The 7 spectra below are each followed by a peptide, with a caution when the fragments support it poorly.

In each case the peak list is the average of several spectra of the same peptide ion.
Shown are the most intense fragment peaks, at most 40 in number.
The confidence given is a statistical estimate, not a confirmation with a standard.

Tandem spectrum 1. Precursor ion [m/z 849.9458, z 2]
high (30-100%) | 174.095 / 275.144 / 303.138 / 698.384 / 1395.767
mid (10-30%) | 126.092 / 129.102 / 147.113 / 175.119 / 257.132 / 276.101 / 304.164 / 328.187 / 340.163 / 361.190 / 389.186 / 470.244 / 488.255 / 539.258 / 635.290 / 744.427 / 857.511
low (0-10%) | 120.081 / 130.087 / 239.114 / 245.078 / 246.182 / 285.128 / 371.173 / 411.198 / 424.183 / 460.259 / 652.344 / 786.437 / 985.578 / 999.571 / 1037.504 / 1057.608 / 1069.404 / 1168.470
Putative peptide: [+71.0371]-MTPGGQAQIGNVDLVK (good, 90%)
Protein: DNA-binding transcriptional dual regulator NagC (nagC, P0AF20)
Interpreted peaks:
y1-H2O: 129.102
y1-NH3: 130.087
y1: 147.113
y2: 246.182
internal VDL: 328.187
internal PGGQ: 340.163
internal PGGQA: 411.198
internal PGGQAQ: 539.258
y14++: 698.384
y7: 744.427
y8: 857.511
y9: 985.578
y14: 1395.767

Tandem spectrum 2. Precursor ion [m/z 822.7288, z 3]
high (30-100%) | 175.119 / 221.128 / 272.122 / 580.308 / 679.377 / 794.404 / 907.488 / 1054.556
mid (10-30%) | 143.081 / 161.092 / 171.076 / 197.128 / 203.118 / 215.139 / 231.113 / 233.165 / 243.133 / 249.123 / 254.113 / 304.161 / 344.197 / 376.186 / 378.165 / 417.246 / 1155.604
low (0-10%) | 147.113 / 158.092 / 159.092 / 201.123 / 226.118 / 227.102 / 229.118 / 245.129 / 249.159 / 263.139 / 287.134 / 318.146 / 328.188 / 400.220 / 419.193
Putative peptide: SQNGAAM[+15.9949]SFGRTSTFLDVYIER (good, 90%)
Protein: Formate acetyltransferase 1 (pflB, P09373)
Interpreted peaks:
internal AA: 143.081
y1-NH3: 158.092
y1: 175.119
internal LD-CO: 201.123
internal IE-CO: 215.139
internal TF-CO: 221.128
internal LD: 229.118
internal TF-H2O: 231.113
internal IE: 243.133
internal TF: 249.123
internal VY: 263.139
y2-NH3: 287.134
y2: 304.161
internal LDV: 328.188
internal FLD: 376.186
internal DVY: 378.165
y3-NH3: 400.220
y3: 417.246
y4: 580.308
y5: 679.377
y6: 794.404
y7: 907.488
y8: 1054.556
y9: 1155.604

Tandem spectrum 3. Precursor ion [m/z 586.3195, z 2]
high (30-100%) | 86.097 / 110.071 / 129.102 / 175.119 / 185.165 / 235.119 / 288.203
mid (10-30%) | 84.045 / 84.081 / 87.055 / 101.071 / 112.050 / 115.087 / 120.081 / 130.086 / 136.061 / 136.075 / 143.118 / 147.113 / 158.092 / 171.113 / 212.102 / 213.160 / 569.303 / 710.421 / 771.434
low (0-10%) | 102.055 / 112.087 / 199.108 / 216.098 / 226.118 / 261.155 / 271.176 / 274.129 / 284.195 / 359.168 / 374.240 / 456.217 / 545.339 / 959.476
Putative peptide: LVAADEAQNLK (good, 90%)
Interpreted peaks:
imm. E-H2O: 84.045
imm. K-NH3: 84.081
imm. L/I: 86.097
imm. N: 87.055
imm. Q: 101.071
imm. E: 102.055
y1-H2O: 129.102
y1-NH3: 130.086
y1: 147.113
a2: 185.165
b2: 213.160
b3: 284.195
y3: 374.240
y9: 959.476

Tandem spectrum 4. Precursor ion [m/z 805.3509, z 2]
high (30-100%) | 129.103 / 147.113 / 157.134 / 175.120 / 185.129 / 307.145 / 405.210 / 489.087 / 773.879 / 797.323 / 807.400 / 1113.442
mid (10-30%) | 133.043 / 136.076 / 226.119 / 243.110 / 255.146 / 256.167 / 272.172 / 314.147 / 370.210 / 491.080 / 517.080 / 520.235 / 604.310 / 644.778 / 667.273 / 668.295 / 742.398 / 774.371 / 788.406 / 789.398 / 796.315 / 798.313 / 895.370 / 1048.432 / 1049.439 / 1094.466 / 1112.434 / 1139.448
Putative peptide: AIANQGC[+57.0215]VEM[+15.9949]DSGNK (firm, 99%)
Interpreted peaks:
y1-H2O: 129.103
imm. C(cam): 133.043
y1: 147.113
a2: 157.134
b2: 185.129
b3: 256.167
internal ANQ: 314.147
b4: 370.210
y4: 405.210
y5: 520.235
y6: 667.273
y7: 796.315
y10-CH4SO: 1048.432
y10: 1112.434

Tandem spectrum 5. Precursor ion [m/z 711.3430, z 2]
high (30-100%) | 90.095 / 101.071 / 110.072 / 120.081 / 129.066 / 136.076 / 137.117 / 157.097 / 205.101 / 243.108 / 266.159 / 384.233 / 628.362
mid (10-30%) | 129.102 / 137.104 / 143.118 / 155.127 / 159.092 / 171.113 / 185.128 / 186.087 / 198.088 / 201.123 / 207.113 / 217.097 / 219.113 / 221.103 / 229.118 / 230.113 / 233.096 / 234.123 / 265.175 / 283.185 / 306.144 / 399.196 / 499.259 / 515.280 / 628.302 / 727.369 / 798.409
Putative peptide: GANFSFAVEDTQK[+8.0142] (firm, 99%)
Protein: Alanine--tRNA ligase (alaS, P00957)
Interpreted peaks:
a2: 101.071
imm. F: 120.081
b2: 129.066
y1-H2O: 137.117
y1: 155.127
b3: 243.108
y2-H2O: 265.175
y2-NH3: 266.159
y2: 283.185
internal SFA: 306.144
y3: 384.233
y4: 499.259
y5: 628.302
y6: 727.369
y7: 798.409

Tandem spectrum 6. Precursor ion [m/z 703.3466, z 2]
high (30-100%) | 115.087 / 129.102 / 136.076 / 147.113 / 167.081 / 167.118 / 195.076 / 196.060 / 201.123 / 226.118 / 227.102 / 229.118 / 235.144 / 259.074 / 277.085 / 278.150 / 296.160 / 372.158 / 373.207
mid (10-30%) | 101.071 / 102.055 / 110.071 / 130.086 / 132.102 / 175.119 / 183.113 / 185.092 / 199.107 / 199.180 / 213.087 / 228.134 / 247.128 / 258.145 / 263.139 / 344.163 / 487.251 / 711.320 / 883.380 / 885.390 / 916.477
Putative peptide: QSVGPDASGWVFR (tentative, 60%); else DLFEGLVNQNEK (speculative, 15%)
The fragments do not clearly separate these candidates.
Interpreted peaks under the best match:
a1: 101.071
y1: 175.119

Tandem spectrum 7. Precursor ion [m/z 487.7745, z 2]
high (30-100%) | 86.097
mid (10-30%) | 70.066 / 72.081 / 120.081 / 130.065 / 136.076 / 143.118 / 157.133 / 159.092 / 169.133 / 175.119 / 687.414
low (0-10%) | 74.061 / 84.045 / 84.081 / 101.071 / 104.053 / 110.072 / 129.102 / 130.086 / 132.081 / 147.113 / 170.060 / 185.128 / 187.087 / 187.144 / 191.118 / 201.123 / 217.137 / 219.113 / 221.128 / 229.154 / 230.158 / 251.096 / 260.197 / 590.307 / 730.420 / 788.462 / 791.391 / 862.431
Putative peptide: WTSAQLLR (good, 90%)
Protein: Penicillin-insensitive murein endopeptidase (mepA, P0C0T5)
Interpreted peaks:
imm. T: 74.061
imm. Q-NH3: 84.045
imm. L/I: 86.097
imm. Q: 101.071
imm. W: 159.092
y1: 175.119
y6: 687.414
y7: 788.462

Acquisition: In terms of species, the sample is from Escherichia coli. Fragmentation technique: HCD.